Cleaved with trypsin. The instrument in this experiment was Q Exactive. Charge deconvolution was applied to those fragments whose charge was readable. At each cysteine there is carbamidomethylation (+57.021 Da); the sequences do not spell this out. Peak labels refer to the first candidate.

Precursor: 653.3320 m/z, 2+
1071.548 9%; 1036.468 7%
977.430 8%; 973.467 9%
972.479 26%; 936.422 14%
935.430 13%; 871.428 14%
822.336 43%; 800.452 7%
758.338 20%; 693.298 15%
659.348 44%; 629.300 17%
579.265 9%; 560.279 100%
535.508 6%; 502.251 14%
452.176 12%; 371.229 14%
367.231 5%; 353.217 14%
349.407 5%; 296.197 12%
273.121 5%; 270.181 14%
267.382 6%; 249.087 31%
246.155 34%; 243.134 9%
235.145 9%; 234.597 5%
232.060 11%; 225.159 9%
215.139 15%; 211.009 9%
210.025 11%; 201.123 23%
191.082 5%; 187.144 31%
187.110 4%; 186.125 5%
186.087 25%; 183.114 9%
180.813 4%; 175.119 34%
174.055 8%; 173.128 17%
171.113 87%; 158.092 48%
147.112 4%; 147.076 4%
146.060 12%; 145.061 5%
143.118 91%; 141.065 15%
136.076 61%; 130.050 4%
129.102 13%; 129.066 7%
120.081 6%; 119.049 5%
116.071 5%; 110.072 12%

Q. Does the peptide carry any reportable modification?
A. Yes, it carries oxidation on M10.

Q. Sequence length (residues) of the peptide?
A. Peptide length = 12 residues.

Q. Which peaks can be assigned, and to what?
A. y1+ +R 175.119 | y2+ +A 246.155 | y5+ +GEM[Oxidation] 579.265 | y6+ +N 693.298 | y7+ +E 822.336 | y8+ +L 935.430 | y9+ +T 1036.468 | b2+ +AV 171.113 | b3+ +V 270.181 | b4+ +T 371.229 | y1-NH3+ 158.092 | y6-CH4SO+ 629.300 | y7-CH4SO+ 758.338 | y8-CH4SO+ 871.428 | y9-CH4SO+ 972.479 | y10-CH4SO+ 1071.548 | b4-H2O+ 353.217 | a2+ 143.118

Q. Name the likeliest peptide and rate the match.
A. AVVTLENGEM[Oxidation]AR
Reliability: high, 90%

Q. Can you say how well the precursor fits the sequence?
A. Against the calculated m/z of 653.3270, the error is +7.7 ppm.